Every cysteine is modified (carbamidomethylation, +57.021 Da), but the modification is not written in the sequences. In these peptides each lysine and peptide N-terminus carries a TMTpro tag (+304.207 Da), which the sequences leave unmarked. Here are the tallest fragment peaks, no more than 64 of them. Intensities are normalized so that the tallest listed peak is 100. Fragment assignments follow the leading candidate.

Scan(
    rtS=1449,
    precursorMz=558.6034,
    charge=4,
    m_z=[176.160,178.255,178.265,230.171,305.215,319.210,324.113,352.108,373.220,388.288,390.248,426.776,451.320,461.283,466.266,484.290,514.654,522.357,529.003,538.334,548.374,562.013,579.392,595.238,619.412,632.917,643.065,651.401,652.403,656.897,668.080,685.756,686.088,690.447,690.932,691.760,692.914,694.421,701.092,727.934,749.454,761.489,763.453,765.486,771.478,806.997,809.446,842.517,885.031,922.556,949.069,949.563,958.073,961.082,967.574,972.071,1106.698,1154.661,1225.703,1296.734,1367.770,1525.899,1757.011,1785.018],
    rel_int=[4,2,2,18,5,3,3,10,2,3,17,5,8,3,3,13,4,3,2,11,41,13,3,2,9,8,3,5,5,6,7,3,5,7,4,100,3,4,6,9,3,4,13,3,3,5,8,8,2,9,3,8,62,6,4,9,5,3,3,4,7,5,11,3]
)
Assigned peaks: 451.320 (y1 +K) | 548.374 (y2 +P) | 619.412 (y3 +A) | 690.447 (y4 +A) | 761.489 (y5 +A) | 632.917 (y7^2 +AK) | 426.776 (b2^2 +KD) | 967.574 (b3 +D) | 484.290 (b3^2) | 771.478 (b6^2 +AKA) | 514.654 (b6^3) | 806.997 (b7^2 +A) | 538.334 (b7^3) | 842.517 (b8^2 +A) | 562.013 (b8^3) | 949.563 (b3-18) | 305.215 (tag ion)
Suggested sequence: KDDAKAAAPK (confidence 99%)
Molecular formula: C75[13C]28H175N17[15N]8O27
Theoretical neutral mass: 2230.3791 Da
Error: +2.4 ppm
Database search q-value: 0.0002
Protein's organism: Mus musculus
Neutral mass: 2230.384 Da
Order not shown by the fragments: K1-D2, A4-K5

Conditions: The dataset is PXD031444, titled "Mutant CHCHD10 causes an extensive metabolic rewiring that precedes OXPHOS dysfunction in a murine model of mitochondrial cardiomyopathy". Organism of origin: Mus musculus. Sample conditions: material: heart. Proteins were proteolysed with trypsin. Mass spectrometer: Orbitrap Fusion Lumos. Fragmentation method: HCD.